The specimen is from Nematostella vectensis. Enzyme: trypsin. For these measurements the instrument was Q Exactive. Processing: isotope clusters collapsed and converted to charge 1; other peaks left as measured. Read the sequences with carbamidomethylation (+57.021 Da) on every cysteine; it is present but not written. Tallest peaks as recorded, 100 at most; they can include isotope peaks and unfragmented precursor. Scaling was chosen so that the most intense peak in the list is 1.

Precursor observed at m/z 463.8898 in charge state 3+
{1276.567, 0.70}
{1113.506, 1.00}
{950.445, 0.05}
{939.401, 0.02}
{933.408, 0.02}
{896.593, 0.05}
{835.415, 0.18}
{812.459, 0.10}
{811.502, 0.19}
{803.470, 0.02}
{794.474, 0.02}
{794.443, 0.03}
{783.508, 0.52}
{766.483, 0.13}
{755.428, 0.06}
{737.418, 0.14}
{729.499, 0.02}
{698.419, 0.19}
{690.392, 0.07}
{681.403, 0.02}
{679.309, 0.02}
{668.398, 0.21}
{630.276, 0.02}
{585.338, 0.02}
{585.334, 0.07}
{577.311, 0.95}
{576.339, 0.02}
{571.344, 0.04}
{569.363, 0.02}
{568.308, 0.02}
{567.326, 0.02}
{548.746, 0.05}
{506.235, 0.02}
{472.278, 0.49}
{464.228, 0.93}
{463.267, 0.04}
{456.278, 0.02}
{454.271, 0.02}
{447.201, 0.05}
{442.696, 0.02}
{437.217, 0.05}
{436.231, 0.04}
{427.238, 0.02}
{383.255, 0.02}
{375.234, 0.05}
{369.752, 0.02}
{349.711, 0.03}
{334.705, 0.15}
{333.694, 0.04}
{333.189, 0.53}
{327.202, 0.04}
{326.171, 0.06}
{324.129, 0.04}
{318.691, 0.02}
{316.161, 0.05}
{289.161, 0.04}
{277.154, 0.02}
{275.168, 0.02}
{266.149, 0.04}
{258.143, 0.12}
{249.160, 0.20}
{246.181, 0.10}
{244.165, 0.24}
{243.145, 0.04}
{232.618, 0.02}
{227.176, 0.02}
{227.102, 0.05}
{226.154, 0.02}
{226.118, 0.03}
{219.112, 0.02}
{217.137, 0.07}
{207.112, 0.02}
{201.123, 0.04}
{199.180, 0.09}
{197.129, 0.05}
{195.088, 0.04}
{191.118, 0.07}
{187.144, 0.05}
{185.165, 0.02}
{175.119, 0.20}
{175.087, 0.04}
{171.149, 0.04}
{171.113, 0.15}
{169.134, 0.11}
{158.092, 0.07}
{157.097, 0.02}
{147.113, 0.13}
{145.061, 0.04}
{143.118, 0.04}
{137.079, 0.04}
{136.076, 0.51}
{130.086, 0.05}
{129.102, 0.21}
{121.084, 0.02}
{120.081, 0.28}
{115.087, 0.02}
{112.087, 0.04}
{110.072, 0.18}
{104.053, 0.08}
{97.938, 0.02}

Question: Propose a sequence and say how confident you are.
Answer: LYYDRNEFNR
Confidence: very strong
Not ruled out: none

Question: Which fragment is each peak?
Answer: [(112.087, "R-NH3 immonium"), (120.081, "F immonium"), (121.084, "F immonium 13C"), (136.076, "Y immonium"), (137.079, "Y immonium 13C"), (158.092, "y1-NH3"), (175.119, "y1"), (249.160, "a2"), (277.154, "b2"), (289.161, "y2"), (436.231, "y3"), (548.746, "y8-NH3^2+"), (630.276, "y9-NH3^2+"), (679.309, "y5"), (835.415, "y6"), (933.408, "y7-NH3"), (950.445, "y7"), (1113.506, "y8"), (1276.567, "y9")]

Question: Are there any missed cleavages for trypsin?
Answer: 1 (after R5).